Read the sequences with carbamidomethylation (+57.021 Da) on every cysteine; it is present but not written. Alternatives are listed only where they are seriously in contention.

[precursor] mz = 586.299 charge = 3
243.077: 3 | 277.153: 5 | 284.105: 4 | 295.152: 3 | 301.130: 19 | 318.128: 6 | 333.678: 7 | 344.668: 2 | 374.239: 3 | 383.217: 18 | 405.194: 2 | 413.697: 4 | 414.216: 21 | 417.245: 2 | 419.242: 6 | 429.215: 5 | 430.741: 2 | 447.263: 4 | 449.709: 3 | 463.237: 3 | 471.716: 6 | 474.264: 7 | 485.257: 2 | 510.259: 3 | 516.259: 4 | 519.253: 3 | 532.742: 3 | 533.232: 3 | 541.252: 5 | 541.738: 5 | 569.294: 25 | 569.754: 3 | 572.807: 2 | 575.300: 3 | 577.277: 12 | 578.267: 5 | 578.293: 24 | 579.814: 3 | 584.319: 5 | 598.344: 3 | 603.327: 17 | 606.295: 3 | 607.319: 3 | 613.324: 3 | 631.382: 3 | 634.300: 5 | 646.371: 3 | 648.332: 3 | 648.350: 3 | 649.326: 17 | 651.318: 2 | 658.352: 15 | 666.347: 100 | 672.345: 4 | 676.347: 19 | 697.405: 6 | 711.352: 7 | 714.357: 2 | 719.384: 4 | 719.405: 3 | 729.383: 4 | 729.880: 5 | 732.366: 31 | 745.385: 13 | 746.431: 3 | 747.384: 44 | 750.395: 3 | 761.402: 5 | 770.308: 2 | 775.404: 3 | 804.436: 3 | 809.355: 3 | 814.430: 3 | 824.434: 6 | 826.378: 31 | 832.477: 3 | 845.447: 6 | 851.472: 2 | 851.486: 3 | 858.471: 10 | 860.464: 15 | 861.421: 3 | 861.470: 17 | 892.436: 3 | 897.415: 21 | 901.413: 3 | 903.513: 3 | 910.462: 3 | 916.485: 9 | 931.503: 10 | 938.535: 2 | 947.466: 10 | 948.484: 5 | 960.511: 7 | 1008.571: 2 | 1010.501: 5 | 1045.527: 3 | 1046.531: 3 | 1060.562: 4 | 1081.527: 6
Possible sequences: {"YHIYVALACPWAHR": "65%", "YHLYVALACPWAHR": "35%"}
Mass alone cannot separate the I and L versions.
Precursor neutral mass: 1755.875 Da
Marked peaks, assuming the first: y5 at 666.35, b6 at 747.38, y6 at 826.38, y4 at 569.29, b3 at 414.22, y7 at 897.42, b2 at 301.13, b5 at 676.35, y3 at 383.22, y5-NH3 at 649.33, b7 at 860.46, b4 at 577.28, b8 at 931.50, y5²⁺ at 333.68, y9 at 1081.53, int IY at 277.15, y8 at 1010.50, a6 at 719.38, int IYVA at 447.26, y11²⁺ at 672.35, y6²⁺ at 413.70, y6-NH3 at 809.36, a8 at 903.51, y2-NH3 at 295.15, a5 at 648.35, a7 at 832.48, b7²⁺ at 430.74, b12-H2O²⁺ at 714.36

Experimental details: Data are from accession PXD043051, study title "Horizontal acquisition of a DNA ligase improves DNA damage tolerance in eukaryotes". Sampled organism(s): Adineta vaga. Proteolysis: trypsin. Measured on timsTOF Pro.